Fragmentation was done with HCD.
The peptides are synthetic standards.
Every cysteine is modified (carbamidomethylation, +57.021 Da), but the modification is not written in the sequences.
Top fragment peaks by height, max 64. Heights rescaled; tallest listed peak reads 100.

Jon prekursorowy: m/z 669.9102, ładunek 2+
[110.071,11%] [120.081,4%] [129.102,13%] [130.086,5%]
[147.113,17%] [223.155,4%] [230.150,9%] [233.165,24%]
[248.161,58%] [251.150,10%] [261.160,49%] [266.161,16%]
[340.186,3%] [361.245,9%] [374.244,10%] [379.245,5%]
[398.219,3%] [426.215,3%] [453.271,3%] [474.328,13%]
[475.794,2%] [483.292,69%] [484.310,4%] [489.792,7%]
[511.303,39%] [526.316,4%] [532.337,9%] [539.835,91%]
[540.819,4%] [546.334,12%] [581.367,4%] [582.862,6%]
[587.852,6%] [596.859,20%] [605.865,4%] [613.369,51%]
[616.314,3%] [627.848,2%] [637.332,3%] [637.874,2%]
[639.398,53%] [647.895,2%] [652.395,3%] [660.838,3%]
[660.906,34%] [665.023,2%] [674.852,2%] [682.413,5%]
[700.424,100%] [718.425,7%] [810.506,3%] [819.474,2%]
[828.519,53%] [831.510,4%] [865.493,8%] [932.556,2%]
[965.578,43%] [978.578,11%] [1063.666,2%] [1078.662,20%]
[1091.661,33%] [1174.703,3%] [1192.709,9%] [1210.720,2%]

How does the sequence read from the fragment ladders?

Precursor m/z = 669.9102, charge = 2+, neutral mass = 1337.806 Da.

y fragments, read from the C-terminus, starting with one water and one proton (19.018):
y1 147.113: +128.095 = K
y2 248.161: +101.048 = T
y3 361.245: +113.084 = L/I
y4 474.328: +113.083 = L/I
y6 700.424: +226.096 = tentatively E + P, order unknown
y7 828.519: +128.095 = K
y8 965.578: +137.059 = H
y9 1078.662: +113.084 = L/I
What remains between the final y ion and the whole peptide (MH+)? 260.15 = tentatively F + L/I, order unknown

b ladder (N-terminus first), start = proton (1.007):
b2 261.160: +260.153 = tentatively F + L/I, order unknown
b3 374.244: +113.084 = L/I
b4 511.303: +137.059 = H
b5 639.398: +128.095 = K
b7 865.493: +226.095 = tentatively E + P, order unknown
b8 978.578: +113.085 = L/I
b9 1091.661: +113.083 = L/I
b10 1192.709: +101.048 = T
The gap from the last b ion to the whole peptide (MH+, less water) is 128.09, which corresponds to K

The steps fix (260.153 Da)LHK(226.095 Da)LLTK, where a mass stands for residues that they leave open. L stands for leucine or isoleucine, which have the same mass.

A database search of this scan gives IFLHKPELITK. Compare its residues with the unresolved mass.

260.153: IF, 260.152 by calculation
226.095: PE, 226.095 by calculation
Peptide mass: 1337.807 Da (calculated).

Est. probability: 99%
Interpreted peaks: 110.071 imm H, 120.081 imm F, 129.102 y1-H2O, 130.086 y1-NH3, 147.113 y1, 223.155 int(LH-CO), 230.150 y2-H2O, 233.165 a2, 248.161 y2, 251.150 int(LH), 261.160 b2, 266.161 int(HK), 340.186 int(PEL), 361.245 y3, 374.244 b3, 379.245 int(LHK), 398.219 int(FLH), 453.271 int(PELI), 474.328 y4, 483.292 y8(2+), 489.792 b8(2+), 511.303 b4, 526.316 int(FLHK), 539.835 y9(2+), 546.334 b9(2+), 587.852 b10-H2O(2+), 596.859 b10(2+), 613.369 y10(2+), 639.398 b5, 660.906 precursor-H2O(2+), 682.413 y6-H2O, 700.424 y6, 810.506 y7-H2O, 828.519 y7, 865.493 b7, 965.578 y8, 978.578 b8, 1063.666 a9, 1078.662 y9, 1091.661 b9, 1174.703 b10-H2O, 1192.709 b10